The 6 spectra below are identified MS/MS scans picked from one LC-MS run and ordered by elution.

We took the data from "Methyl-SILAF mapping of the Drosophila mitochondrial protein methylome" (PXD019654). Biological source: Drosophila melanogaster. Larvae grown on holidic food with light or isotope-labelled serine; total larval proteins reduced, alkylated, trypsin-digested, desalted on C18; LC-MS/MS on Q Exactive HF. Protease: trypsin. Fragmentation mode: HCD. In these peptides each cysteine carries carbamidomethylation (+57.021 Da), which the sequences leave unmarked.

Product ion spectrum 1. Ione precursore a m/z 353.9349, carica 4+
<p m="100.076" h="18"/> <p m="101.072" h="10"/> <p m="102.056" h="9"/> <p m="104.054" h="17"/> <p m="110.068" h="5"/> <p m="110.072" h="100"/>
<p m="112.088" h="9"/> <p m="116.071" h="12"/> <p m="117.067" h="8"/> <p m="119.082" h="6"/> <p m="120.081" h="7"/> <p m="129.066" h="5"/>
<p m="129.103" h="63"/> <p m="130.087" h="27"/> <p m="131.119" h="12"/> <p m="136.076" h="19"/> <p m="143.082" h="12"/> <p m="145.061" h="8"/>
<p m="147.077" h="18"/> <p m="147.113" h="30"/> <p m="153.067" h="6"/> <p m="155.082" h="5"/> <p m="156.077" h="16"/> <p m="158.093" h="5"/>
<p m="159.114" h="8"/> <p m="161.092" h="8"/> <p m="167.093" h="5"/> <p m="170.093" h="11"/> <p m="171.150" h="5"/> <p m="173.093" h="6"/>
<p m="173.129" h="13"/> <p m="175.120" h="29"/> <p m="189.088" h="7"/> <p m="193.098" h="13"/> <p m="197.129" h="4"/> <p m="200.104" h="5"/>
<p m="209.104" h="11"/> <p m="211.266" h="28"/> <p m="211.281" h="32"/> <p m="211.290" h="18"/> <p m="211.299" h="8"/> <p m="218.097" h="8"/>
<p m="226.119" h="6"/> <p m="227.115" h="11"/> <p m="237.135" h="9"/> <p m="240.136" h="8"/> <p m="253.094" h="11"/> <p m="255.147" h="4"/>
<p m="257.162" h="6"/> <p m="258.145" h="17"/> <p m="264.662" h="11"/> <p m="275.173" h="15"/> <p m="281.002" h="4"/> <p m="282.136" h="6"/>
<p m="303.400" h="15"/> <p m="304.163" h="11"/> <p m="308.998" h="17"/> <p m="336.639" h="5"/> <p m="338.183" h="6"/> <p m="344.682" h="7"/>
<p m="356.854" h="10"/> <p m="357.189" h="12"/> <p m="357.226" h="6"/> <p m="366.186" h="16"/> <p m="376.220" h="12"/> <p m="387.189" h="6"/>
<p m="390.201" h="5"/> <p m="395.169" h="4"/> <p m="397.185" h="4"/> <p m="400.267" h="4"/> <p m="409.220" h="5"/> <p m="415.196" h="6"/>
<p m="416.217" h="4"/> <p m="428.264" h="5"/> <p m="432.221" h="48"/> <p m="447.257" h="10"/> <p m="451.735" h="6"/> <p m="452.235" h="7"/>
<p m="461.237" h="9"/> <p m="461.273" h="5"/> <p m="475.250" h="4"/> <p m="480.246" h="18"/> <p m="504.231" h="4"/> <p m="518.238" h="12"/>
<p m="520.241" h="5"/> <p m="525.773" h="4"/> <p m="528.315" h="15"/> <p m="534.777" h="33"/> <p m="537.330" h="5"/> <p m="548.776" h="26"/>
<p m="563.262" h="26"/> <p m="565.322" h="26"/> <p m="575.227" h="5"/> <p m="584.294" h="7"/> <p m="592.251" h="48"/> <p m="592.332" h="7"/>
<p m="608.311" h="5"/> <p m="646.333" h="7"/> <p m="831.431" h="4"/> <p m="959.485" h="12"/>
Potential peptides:
* RTVAHHEAGHAVAG [90%]
Precursor mass error: +2.5 ppm
Backbone bonds with an ion: 9 of 13
Residues whose order the peaks leave open: R1-V3, H6-E7, A13-G14
Labelled peaks:
147.077	y2
357.226	b3
428.264	b4
565.322	b5
831.431	b7
416.217	b7^2
451.735	b8^2
959.485	b9
480.246	b9^2
548.776	b10^2
366.186	b10^3
584.294	b11^2
129.066	y2-H2O
400.267	a4
537.330	a5
102.056	immonium E
110.072	immonium H
112.088	immonium R-NH3

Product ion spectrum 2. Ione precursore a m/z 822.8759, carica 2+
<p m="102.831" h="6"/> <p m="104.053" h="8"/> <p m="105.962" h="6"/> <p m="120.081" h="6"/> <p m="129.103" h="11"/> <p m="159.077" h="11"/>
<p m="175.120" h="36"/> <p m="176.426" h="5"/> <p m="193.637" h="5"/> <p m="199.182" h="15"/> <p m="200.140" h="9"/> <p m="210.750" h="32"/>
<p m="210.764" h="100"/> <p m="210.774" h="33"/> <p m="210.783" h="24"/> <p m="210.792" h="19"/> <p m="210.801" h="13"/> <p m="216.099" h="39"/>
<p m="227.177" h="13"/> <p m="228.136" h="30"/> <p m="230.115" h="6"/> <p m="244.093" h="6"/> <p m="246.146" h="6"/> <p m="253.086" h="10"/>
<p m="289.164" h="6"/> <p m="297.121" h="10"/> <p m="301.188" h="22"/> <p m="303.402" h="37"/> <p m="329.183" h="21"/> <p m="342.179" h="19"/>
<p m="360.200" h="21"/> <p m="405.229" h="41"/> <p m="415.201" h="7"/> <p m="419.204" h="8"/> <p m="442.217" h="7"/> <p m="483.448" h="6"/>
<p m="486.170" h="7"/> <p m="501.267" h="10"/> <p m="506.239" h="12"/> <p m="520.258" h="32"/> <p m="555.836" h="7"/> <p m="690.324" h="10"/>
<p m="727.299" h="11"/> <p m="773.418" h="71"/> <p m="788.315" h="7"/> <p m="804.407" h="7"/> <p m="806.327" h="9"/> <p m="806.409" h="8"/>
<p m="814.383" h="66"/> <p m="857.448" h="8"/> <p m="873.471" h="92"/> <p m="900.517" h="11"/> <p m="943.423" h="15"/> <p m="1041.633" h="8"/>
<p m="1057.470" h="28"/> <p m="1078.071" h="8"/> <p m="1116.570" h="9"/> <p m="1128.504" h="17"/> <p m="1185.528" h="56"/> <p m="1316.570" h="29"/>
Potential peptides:
* SAGLMGANEPNQDGQR [99%]
Precursor mass error: +3.1 ppm
Backbone bonds with an ion: 10 of 15
Residues whose order the peaks leave open: S1-A2, P10-D13, G14-Q15
Labelled peaks:
175.120	y1
360.200	y3
814.383	y7
943.423	y8
1057.470	y9
1128.504	y10
1185.528	y11
1316.570	y12
159.077	b2
216.099	b3
329.183	b4
442.217	b5-H2O
301.188	a4
104.053	immonium M

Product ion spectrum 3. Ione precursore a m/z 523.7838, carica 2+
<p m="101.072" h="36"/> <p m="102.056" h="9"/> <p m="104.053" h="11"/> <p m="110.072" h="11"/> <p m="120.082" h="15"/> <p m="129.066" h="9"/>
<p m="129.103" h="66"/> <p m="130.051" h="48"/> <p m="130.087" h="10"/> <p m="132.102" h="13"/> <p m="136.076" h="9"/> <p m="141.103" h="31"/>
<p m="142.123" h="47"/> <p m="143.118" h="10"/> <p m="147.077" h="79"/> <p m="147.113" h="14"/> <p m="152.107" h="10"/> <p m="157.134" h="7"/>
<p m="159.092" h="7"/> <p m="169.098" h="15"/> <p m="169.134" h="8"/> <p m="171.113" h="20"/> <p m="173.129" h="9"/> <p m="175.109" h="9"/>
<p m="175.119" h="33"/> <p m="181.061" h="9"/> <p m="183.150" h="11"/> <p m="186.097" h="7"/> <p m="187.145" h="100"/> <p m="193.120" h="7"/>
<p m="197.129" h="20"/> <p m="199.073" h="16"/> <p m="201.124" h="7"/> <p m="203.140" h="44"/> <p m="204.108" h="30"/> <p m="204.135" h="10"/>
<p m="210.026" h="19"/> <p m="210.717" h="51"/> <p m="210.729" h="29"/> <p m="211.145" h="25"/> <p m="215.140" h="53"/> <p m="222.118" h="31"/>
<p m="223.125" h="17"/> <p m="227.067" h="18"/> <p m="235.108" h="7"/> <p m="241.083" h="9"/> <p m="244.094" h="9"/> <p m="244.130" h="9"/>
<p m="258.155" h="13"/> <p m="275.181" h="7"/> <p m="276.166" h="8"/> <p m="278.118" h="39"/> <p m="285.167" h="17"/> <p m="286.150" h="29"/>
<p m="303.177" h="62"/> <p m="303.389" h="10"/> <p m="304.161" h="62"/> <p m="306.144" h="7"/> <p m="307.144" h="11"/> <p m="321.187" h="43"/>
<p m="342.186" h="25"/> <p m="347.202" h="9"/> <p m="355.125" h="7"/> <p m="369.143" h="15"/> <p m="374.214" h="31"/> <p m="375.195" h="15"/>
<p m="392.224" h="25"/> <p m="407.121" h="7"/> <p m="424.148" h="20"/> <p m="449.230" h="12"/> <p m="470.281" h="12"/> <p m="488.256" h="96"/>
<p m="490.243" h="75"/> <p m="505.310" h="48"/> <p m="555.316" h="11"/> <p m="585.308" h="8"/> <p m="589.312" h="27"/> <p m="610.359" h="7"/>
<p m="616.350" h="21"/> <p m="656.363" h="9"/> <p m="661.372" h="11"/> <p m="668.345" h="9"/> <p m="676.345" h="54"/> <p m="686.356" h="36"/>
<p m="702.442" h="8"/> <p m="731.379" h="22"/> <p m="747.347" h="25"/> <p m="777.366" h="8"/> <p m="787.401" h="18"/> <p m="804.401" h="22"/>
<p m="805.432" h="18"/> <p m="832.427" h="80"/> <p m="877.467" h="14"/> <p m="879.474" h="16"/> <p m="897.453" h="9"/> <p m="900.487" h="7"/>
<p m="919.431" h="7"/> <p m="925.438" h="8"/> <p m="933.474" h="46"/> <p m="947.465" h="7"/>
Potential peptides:
* ITTDKPLMQ [99%]
Precursor mass error: +5.0 ppm
Backbone bonds with an ion: 8 of 8
Residues whose order the peaks leave open: none
Labelled peaks:
147.077	y1
278.118	y2
488.256	y4
616.350	y5
731.379	y6
832.427	y7
933.474	y8
215.140	b2
656.363	b6
900.487	b8
129.066	y1-H2O
130.051	y1-NH3
197.129	b2-H2O
187.145	a2
342.186	internal-PLM
470.281	internal-KPLM
101.072	immonium Q
104.053	immonium M

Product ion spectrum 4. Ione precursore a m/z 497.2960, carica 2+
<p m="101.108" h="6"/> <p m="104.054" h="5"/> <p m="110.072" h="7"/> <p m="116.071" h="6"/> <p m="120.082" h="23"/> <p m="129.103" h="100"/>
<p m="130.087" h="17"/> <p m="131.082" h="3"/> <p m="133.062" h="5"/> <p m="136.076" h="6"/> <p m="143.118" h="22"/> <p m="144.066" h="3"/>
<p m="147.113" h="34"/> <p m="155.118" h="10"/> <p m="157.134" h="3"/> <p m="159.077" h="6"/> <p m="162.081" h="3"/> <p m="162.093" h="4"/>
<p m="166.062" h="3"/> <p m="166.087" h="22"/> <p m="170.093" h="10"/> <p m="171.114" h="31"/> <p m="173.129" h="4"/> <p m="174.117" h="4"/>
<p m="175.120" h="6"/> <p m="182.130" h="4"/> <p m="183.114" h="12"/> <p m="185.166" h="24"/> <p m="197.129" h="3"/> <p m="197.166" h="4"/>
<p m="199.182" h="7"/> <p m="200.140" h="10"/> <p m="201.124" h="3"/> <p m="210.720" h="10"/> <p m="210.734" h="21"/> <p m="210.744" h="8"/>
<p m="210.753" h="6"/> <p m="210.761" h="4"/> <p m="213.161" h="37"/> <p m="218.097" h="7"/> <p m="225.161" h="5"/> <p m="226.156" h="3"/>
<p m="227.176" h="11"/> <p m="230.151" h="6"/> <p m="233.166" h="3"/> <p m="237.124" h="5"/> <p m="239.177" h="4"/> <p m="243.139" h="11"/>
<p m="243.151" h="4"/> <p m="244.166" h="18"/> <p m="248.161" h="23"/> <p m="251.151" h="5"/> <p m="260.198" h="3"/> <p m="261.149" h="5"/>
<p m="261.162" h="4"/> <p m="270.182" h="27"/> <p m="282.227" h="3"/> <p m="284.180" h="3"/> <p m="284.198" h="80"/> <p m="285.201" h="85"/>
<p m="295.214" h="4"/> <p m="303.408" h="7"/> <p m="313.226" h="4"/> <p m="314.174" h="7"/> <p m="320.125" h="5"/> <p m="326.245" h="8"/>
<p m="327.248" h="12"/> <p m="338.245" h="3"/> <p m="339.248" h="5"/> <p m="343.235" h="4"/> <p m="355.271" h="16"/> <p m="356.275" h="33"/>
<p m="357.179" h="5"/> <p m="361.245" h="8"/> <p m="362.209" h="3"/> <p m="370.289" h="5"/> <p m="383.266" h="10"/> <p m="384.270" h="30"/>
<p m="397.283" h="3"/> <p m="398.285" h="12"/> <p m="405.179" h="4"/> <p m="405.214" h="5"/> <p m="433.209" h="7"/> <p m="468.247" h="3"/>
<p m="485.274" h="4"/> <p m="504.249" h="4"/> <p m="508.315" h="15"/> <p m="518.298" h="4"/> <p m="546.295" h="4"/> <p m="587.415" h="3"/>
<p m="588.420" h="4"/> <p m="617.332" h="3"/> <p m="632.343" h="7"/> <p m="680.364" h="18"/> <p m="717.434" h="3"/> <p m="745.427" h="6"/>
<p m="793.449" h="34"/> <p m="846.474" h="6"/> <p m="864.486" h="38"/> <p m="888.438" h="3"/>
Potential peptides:
* KALGDFLTK selected as M+1 [99%]
Backbone bonds with an ion: 7 of 8
Residues whose order the peaks leave open: G4-D5
Labelled peaks:
147.113	y1
248.161	y2
361.245	y3
508.315	y4
680.364	y6
793.449	y7
864.486	y8
200.140	b2
313.226	b3
485.274	b5
243.139	b5^2
632.343	b6
745.427	b7
846.474	b8
129.103	y1-H2O
130.087	y1-NH3
230.151	y2-H2O
343.235	y3-H2O
182.130	b2-H2O
183.114	b2-NH3
295.214	b3-H2O
468.247	b5-NH3
101.108	a1
717.434	a7
320.125	internal-GDF
357.179	internal-ALGD
362.209	internal-FLT
433.209	internal-LGDF
120.082	immonium F

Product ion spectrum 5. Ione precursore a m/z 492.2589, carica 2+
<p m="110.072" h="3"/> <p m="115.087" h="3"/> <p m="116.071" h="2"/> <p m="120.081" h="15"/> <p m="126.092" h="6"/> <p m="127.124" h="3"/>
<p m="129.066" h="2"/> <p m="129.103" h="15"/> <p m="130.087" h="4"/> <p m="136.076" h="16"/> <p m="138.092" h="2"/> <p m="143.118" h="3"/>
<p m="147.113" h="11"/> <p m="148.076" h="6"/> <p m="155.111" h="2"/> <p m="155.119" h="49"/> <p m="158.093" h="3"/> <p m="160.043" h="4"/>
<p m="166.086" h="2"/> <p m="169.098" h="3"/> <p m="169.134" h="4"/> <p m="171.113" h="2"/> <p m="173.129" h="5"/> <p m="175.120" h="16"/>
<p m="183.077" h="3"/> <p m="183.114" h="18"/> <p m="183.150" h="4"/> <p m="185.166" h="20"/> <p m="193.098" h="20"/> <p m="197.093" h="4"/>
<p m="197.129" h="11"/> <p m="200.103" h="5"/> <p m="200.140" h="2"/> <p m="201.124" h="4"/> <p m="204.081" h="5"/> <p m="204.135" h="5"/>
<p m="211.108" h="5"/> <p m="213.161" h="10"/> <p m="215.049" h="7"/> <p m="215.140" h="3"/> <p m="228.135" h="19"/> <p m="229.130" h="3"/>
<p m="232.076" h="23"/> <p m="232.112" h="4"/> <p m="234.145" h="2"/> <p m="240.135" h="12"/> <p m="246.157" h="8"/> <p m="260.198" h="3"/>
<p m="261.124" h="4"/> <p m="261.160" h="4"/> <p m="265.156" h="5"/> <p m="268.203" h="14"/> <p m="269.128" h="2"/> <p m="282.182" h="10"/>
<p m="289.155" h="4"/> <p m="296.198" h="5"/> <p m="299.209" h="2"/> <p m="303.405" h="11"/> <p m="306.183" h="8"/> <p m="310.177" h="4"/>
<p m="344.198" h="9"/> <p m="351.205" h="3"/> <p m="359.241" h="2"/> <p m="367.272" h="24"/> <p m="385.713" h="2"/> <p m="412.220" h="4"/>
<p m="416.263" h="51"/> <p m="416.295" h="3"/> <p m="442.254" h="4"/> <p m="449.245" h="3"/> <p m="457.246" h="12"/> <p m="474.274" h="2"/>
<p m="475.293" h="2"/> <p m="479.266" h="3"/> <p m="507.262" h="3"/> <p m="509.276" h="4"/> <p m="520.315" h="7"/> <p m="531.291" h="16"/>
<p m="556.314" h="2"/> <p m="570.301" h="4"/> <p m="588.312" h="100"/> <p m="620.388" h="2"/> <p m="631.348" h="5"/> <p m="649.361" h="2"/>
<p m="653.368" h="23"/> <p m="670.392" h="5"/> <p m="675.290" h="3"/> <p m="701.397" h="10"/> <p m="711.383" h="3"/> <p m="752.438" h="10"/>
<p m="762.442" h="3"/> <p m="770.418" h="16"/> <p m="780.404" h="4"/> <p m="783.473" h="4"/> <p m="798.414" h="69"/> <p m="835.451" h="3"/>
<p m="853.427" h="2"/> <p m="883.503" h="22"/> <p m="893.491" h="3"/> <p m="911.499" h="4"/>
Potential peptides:
* ACVPVFYK [90%]
Precursor mass error: +8.8 ppm
Backbone bonds with an ion: 6 of 7
Residues whose order the peaks leave open: A1-C2
Labelled peaks:
147.113	y1
310.177	y2
457.246	y3
556.314	y4
653.368	y5
752.438	y6
232.076	b2
129.103	y1-H2O
130.087	y1-NH3
204.081	a2
120.081	immonium F
136.076	immonium Y

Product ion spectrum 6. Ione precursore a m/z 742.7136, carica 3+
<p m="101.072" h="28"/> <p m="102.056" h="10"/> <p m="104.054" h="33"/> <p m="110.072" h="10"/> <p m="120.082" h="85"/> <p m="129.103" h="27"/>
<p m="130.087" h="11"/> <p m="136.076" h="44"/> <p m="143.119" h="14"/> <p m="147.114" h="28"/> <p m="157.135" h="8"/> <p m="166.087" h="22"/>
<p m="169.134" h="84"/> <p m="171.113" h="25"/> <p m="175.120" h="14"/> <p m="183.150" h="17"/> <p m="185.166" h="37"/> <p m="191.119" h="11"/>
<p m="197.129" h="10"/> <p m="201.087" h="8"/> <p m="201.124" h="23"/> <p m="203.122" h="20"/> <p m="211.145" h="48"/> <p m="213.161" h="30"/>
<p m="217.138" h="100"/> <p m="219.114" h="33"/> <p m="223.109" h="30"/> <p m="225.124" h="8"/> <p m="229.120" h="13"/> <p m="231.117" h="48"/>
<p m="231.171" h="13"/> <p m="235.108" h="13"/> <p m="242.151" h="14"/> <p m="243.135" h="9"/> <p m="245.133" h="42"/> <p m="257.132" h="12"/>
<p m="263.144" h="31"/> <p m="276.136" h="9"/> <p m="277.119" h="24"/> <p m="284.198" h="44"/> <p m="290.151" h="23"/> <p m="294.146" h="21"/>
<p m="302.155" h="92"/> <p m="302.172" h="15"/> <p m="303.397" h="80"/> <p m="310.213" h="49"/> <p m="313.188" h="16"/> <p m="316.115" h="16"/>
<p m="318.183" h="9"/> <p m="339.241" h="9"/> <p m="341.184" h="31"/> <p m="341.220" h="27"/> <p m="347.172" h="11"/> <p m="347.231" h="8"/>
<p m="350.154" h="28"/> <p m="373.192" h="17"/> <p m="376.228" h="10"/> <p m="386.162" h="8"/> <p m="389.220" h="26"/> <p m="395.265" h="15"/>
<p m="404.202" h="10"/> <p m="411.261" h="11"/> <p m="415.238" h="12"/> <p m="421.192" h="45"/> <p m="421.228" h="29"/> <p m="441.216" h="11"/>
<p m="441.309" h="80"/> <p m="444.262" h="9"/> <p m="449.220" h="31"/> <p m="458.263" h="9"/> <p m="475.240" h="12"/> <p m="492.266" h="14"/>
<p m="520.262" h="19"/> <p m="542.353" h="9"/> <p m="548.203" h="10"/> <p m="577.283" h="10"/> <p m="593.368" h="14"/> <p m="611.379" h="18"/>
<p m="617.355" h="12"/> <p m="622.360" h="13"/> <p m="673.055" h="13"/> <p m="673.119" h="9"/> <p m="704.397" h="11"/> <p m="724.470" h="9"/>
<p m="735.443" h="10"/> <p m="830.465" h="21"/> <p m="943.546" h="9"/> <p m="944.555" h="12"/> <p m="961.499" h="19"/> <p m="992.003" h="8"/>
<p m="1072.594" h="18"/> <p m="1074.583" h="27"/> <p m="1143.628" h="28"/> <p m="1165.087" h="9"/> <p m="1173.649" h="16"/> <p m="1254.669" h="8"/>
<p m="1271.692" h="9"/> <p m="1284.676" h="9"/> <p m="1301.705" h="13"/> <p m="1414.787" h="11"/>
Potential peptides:
* IMSYDEALQVLQENKDSLK selected as M+2 [98%]
Backbone bonds with an ion: 9 of 18
Residues whose order the peaks leave open: I1-M2, S3-A7, Q12-E13, N14-D16, S17-L18
Labelled peaks:
147.114	y1
347.231	y3
704.397	y6
961.499	y8
1074.583	y9
1173.649	y10
1301.705	y11
1414.787	y12
245.133	b2
129.103	y1-H2O
130.087	y1-NH3
1284.676	y11-NH3
217.138	a2
101.072	immonium Q
102.056	immonium E
104.054	immonium M
136.076	immonium Y